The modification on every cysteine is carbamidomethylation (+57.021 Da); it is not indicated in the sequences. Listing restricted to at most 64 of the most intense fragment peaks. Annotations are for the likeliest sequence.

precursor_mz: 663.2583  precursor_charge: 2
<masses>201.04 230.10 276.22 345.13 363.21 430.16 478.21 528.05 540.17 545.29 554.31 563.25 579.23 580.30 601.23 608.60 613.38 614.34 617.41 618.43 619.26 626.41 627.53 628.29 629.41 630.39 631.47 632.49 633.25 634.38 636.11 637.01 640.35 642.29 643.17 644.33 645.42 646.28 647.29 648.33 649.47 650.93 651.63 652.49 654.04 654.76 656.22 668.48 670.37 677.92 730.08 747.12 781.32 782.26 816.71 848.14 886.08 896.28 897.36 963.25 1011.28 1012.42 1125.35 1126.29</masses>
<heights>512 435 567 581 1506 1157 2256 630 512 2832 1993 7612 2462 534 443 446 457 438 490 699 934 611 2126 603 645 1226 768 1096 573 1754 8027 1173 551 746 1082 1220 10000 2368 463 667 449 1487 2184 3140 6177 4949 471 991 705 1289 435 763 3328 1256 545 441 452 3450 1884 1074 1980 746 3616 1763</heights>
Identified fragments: y2 (276.22) | y3 (363.21) | y4 (478.21) | y5 (579.23) | y7 (781.32) | y8 (896.28) | y9 (1011.28) | y10 (1125.35) | y10^2 (563.25) | b2 (201.04) | b4 (430.16) | b5 (545.29) | b7 (747.12) | b8 (848.14) | b9 (963.25) | y3-H2O (345.13) | y6-H2O (648.33) | y10-H2O^2 (554.31) | b5-NH3 (528.05) | b6-H2O (642.29) | b6-NH3 (643.17) | prec-H2O^2 (654.04) | y5 isotope (580.30) | y7 isotope (782.26) | y8 isotope (897.36) | y9 isotope (1012.42) | y10 isotope (1126.29)
Ranked matches: {"AENDDDSTDSTR": "99%"}
Mods: none
Molecular formula: C48H76N16O28
Precursor error: +0.4 ppm
Cleavages seen: 8 of 11

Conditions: The sample analysed here came from Magallana gigas. Sample conditions: material: gill mitochondria; extract: phosphoprotein-enriched mitochondrial proteins. The proteins had been digested by trypsin. Fragment masses are of low resolution, good to about 0.5 m/z.